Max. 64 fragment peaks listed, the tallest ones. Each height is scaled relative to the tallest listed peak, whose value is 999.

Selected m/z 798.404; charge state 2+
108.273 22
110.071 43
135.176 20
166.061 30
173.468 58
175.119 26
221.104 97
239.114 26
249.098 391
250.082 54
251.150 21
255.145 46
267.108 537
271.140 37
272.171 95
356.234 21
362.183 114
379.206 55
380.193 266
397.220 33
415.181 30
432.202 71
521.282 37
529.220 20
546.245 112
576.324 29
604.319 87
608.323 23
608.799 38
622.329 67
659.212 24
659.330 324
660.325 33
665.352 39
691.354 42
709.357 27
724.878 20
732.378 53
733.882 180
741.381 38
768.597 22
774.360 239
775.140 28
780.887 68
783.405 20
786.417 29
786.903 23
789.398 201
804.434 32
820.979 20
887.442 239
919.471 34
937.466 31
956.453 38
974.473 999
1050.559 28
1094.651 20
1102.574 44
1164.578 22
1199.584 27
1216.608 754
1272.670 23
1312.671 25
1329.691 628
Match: EHLK(gg)SLDINC(cam)PR
Reliability: 0.99
Formula: C66H110N22O22S; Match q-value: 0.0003; Protein's organism: Mus musculus
Marked peaks: 110.071 is H immonium, 175.119 is y(1), 239.114 is a(2), 249.098 is b(2)-H2O, 251.150 is int(HL), 255.145 is y(2)-NH3, 267.108 is b(2), 272.171 is y(2), 362.183 is b(3)-H2O, 380.193 is b(3), 415.181 is y(3)-NH3, 432.202 is y(3), 529.220 is y(4)-NH3, 546.245 is y(4), 604.319 is b(4)-H2O, 622.329 is b(4), 659.330 is y(5), 665.352 is y(10)²⁺, 691.354 is b(5)-H2O, 709.357 is b(5), 724.878 is y(11)-H2O²⁺, 733.882 is y(11)²⁺, 774.360 is y(6), 789.398 is precursor-H2O²⁺, 804.434 is b(6)-H2O, 887.442 is y(7), 919.471 is b(7)-H2O, 937.466 is b(7), 956.453 is y(8)-H2O, 974.473 is y(8), 1050.559 is b(8), 1199.584 is y(9)-NH3, 1216.608 is y(9), 1312.671 is y(10)-NH3, 1329.691 is y(10)

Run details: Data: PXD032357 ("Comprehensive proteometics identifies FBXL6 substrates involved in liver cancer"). Source species: Mus musculus. Experimental condition: material: liver tissue; health: normal tissue. enzyme=trypsin. How were the spectra acquired? On Orbitrap Fusion, using HCD.